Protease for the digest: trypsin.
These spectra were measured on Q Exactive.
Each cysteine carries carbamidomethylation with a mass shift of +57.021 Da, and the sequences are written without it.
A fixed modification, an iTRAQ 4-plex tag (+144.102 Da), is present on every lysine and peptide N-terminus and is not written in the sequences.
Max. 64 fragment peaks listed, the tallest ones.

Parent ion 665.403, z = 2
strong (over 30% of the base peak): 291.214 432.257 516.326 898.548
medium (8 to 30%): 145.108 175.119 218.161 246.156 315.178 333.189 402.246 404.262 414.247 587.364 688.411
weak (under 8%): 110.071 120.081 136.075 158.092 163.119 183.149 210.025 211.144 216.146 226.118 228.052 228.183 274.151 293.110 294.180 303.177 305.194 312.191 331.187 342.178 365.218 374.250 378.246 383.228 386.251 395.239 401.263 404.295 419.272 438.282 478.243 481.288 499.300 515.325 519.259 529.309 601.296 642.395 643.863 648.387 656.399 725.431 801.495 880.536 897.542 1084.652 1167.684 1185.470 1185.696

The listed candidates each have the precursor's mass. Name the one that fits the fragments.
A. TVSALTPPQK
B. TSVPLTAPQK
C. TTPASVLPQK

Candidate B.

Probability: 99%
What each peak is: intact tag (145.108) | int PL-CO (183.149) | int PL (211.144) | a1 (218.161) | int PQ (226.118) | b1 (246.156) | y1 (291.214) | int PLT-H2O (294.180) | a2 (305.194) | int PLT (312.191) | b2-H2O (315.178) | b2 (333.189) | int PLTA (383.228) | y2-H2O (401.263) | y2-NH3 (402.246) | a3 (404.262) | b3-H2O (414.247) | y2 (419.272) | b3 (432.257) | y3-NH3 (499.300) | y3 (516.326) | b4 (529.309) | y4 (587.364) | b5 (642.395) | parent-H2O++ (656.399) | y5 (688.411) | b6-H2O (725.431) | y6 (801.495) | y7-H2O (880.536) | y7 (898.548) | y9 (1084.652)